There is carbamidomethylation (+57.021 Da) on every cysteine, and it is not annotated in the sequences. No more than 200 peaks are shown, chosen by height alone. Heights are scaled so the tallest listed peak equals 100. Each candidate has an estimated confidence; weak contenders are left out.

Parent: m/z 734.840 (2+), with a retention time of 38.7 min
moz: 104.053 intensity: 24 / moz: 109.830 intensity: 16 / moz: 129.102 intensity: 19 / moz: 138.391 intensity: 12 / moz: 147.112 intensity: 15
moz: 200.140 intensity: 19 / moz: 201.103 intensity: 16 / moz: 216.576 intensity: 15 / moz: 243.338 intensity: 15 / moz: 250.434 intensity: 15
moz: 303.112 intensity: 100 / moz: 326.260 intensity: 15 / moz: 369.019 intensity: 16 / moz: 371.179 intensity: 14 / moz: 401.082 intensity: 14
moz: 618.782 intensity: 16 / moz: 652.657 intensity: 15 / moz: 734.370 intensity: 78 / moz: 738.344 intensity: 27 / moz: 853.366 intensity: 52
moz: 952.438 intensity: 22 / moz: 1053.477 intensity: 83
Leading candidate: MGNITVDSSSGCLK
Estimated confidence: 90%
PTMs: only the fixed ones
Share of listed intensity explained: 55%
Bonds covered: 6 of 13
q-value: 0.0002
From protein: Protein FAM185A (FAM185A, Q8N0U4)
Position in protein: 273-286
Precursor neutral mass: 1467.665 Da
Peak identities: 147.112 = y1; 738.344 = y7; 853.366 = y8; 952.438 = y9; 1053.477 = y10; 303.112 = b3; 129.102 = y1-H2O; 104.053 = Imm-M

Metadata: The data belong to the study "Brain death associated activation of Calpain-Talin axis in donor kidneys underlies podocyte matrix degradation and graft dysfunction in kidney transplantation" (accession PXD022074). The specimen is from Homo sapiens. Sample conditions: run type: fraction series; material: kidney cortex biopsy, pooled; fraction: gel slice 15. The digesting enzyme was trypsin. Data were collected on Q Exactive HF.